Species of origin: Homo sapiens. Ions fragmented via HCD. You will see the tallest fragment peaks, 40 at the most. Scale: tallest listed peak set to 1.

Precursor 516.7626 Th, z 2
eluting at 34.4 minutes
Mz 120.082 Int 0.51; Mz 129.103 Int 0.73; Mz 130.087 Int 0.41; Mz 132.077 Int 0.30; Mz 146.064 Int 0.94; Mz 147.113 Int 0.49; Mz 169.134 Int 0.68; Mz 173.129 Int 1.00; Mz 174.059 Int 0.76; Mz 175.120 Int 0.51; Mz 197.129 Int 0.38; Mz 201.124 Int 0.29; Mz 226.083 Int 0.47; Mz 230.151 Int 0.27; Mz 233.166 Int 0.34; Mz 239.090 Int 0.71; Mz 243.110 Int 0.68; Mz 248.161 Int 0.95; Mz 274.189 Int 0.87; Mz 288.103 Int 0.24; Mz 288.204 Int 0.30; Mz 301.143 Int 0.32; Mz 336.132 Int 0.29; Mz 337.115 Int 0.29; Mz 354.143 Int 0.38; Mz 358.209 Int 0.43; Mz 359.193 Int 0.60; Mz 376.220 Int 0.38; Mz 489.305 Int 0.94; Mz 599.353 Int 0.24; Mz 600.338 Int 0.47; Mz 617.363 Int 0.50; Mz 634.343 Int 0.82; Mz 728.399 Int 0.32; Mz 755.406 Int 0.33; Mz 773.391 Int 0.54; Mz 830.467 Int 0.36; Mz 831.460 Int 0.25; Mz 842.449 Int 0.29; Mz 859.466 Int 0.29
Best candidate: [Acetyl]-MNQQLQTK (secure)
Modified residues: acetylation on the N-terminus
Calculated monoisotopic mass: 1031.5070 Da
Precursor error: +3.5 ppm
Bond coverage: 7 of 7
From protein: Engulfment and cell motility protein 3 (ELMO3, Q96BJ8)
Residues the ladder does not order: none
Fragment assignments:
  129.103 y1-H2O
  130.087 y1-NH3
  146.064 a1
  147.113 y1
  174.059 b1
  230.151 y2-H2O
  243.110 int(NQ)
  248.161 y2
  288.103 b2
  358.209 y3-H2O
  359.193 y3-NH3
  376.220 y3
  489.305 y4
  599.353 y5-H2O
  600.338 y5-NH3
  617.363 y5
  728.399 y6-NH3
  859.466 y7